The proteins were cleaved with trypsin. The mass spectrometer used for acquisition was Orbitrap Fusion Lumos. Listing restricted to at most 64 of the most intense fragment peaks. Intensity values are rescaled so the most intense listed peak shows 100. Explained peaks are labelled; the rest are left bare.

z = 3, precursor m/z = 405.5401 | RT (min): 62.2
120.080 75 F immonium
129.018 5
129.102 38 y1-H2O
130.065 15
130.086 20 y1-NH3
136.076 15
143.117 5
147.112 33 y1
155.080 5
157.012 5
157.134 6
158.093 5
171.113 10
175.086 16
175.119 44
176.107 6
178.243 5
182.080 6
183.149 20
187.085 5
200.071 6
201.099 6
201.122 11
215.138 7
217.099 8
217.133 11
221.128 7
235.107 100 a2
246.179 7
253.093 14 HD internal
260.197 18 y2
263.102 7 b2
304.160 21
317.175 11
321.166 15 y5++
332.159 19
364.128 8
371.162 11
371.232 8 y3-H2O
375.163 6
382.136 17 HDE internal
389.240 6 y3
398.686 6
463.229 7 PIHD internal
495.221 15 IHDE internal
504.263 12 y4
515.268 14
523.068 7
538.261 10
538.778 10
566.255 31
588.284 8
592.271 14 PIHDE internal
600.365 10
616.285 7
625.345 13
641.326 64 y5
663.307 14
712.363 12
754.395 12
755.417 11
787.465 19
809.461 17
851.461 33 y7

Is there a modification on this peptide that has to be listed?
None.

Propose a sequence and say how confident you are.
DFTPIHDELK [very high, 99%]

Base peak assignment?
Ion: a2. m/z: 235.107. Corresponds to the first 2 residues (DF), charge 1+, minus CO.

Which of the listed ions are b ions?
b2.